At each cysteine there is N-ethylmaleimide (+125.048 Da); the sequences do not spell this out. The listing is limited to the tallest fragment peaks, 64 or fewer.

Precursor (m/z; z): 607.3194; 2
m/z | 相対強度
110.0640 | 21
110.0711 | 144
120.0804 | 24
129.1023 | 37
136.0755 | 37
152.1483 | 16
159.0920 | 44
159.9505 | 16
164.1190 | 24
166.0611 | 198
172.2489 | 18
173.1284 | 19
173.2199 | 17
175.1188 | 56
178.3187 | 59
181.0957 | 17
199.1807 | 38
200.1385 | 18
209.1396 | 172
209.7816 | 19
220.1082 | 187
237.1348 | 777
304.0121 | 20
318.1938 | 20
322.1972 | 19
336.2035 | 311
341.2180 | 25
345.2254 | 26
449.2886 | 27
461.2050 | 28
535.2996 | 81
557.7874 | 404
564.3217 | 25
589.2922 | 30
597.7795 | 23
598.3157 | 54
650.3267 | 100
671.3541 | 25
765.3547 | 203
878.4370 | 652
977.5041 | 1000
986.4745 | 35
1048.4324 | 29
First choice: VHVLDDNVFR
Probability: 99%
Modified residues: none; Chemical formula: C54H84N16O16; Measured neutral mass: 1212.624 Da
Identified fragments: 175.1188 = y1, 535.2996 = y4, 650.3267 = y5, 765.3547 = y6, 878.4370 = y7, 977.5041 = y8, 557.7874 = y9^2, 237.1348 = b2, 336.2035 = b3, 449.2886 = b4, 318.1938 = b3-H2O, 209.1396 = a2, 598.3157 = p-H2O^2, 110.0711 = imm. H, 120.0804 = imm. F

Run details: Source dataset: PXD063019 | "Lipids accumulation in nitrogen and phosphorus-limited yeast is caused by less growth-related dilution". Species listed for the study: Yarrowia lipolytica and Rhodotorula toruloides. Sample conditions: strain: IFO0880; material: cells; method: label-free data-dependent acquisition, Orbitrap Fusion Lumos. The protease here was trypsin. The fragmentation method was HCD.